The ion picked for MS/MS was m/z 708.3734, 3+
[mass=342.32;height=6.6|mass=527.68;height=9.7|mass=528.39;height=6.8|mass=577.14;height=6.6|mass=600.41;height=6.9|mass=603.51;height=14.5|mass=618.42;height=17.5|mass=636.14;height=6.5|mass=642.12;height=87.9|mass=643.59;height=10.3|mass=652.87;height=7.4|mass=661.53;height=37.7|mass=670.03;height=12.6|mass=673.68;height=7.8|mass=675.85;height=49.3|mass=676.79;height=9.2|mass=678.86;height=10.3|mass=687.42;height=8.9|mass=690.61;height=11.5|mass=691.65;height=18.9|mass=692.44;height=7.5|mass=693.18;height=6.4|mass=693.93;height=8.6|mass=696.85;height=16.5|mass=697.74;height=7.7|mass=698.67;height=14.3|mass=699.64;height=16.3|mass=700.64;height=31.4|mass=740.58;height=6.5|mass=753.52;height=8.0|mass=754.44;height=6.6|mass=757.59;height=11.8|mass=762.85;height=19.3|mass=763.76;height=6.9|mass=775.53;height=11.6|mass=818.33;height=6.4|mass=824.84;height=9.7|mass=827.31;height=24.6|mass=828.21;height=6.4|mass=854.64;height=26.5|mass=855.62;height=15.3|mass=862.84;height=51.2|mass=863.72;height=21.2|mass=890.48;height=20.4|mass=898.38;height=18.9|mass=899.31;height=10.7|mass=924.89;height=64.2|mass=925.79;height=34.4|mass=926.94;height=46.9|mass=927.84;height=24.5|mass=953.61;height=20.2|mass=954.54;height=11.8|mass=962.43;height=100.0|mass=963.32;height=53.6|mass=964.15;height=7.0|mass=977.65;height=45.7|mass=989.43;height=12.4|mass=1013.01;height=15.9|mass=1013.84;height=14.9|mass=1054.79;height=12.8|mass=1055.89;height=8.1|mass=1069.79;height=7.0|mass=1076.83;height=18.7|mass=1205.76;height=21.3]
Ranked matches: {"VTAGAAEKPMITVTYKGEEK": "99%"}
Mods: none
Elemental formula: C93H155N23O31S
Explained intensity: 46%
Backbone bonds with an ion: 13 of 19
Source protein: Uncharacterized protein (SELMODRAFT_187834, D8RBE2)
Location: 95-114
Species: Selaginella moellendorffii
Ions assigned:
[mass=342.32;height=6.6 ?|mass=527.68;height=9.7 ?|mass=528.39;height=6.8 ?|mass=577.14;height=6.6 ?|mass=600.41;height=6.9 b7|mass=603.51;height=14.5 ?|mass=618.42;height=17.5 ?|mass=636.14;height=6.5 ?|mass=642.12;height=87.9 y18+++|mass=643.59;height=10.3 ?|mass=652.87;height=7.4 ?|mass=661.53;height=37.7 ?|mass=670.03;height=12.6 ?|mass=673.68;height=7.8 ?|mass=675.85;height=49.3 y19+++|mass=676.79;height=9.2 ?|mass=678.86;height=10.3 ?|mass=687.42;height=8.9 ?|mass=690.61;height=11.5 ?|mass=691.65;height=18.9 ?|mass=692.44;height=7.5 ?|mass=693.18;height=6.4 ?|mass=693.93;height=8.6 ?|mass=696.85;height=16.5 ?|mass=697.74;height=7.7 ?|mass=698.67;height=14.3 y12++|mass=699.64;height=16.3 ?|mass=700.64;height=31.4 ?|mass=740.58;height=6.5 ?|mass=753.52;height=8.0 y6|mass=754.44;height=6.6 ?|mass=757.59;height=11.8 ?|mass=762.85;height=19.3 y13++|mass=763.76;height=6.9 ?|mass=775.53;height=11.6 ?|mass=818.33;height=6.4 ?|mass=824.84;height=9.7 ?|mass=827.31;height=24.6 y14++|mass=828.21;height=6.4 ?|mass=854.64;height=26.5 ?|mass=855.62;height=15.3 ?|mass=862.84;height=51.2 y15++|mass=863.72;height=21.2 ?|mass=890.48;height=20.4 ?|mass=898.38;height=18.9 y16++|mass=899.31;height=10.7 ?|mass=924.89;height=64.2 b18++|mass=925.79;height=34.4 ?|mass=926.94;height=46.9 y17++|mass=927.84;height=24.5 ?|mass=953.61;height=20.2 y8|mass=954.54;height=11.8 y8 iso1|mass=962.43;height=100.0 y18++|mass=963.32;height=53.6 ?|mass=964.15;height=7.0 ?|mass=977.65;height=45.7 ?|mass=989.43;height=12.4 b19++|mass=1013.01;height=15.9 y19++|mass=1013.84;height=14.9 ?|mass=1054.79;height=12.8 y9|mass=1055.89;height=8.1 y9 iso1|mass=1069.79;height=7.0 b11|mass=1076.83;height=18.7 ?|mass=1205.76;height=21.3 ?]

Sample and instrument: The sample was sourced from Selaginella moellendorffii. Protease for the digest: trypsin. Analysis was carried out on Orbitrap Fusion Lumos. Fragments were measured at unit resolution, so match them within 0.5 m/z.